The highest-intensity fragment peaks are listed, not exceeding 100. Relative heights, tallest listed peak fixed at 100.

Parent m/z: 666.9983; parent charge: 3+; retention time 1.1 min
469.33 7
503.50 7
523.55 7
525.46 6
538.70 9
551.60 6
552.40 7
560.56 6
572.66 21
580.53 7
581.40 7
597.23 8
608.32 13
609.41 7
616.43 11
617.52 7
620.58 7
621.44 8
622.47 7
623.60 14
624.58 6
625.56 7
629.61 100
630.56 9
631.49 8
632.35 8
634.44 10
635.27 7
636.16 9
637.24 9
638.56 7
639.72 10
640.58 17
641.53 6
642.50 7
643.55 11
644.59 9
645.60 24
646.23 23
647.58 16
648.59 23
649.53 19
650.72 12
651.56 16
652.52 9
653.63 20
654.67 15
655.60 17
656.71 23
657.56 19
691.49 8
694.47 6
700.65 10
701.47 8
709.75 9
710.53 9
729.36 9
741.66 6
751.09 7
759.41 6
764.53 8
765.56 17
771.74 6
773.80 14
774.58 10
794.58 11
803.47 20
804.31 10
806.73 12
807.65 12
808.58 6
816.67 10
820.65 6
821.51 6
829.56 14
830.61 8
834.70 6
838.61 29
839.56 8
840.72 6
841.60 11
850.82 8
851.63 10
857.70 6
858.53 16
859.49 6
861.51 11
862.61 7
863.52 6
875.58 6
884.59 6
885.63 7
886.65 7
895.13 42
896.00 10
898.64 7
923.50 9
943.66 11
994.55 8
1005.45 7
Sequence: LPLEQINDAFELM[Oxidation]HQGK
Conf.: 99%
Other candidates: none in contention
PTMs: oxidation on M13; Chemical formula: C88H139N23O28S; Intensity explained: 28%; Cleavages seen: 12 of 16; Observed mass: 1997.973 Da; Order not shown by the fragments: N7-D8, H14-K17
Labelled peaks:
y4: 469.33
y5: 616.43
y6: 729.36
y7: 858.53
y8: 1005.45
y9 2+: 538.70
y11 2+: 653.63
y12 2+: 709.75
y13 2+: 773.80
y14 2+: 838.61
y15 2+: 895.13
y16 2+: 943.66
y16 3+: 629.61
b5: 581.40
b6: 694.47
b8: 923.50
b9: 994.55
y7 M+1: 859.49

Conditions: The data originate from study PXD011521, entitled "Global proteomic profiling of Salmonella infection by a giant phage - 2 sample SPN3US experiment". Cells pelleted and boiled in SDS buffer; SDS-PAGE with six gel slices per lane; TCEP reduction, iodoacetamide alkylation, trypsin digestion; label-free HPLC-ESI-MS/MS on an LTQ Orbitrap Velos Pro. The peptides come from proteins digested with trypsin. Spectrometer: LTQ Orbitrap Velos. Low-resolution MS/MS; allow 0.5 m/z on fragment masses.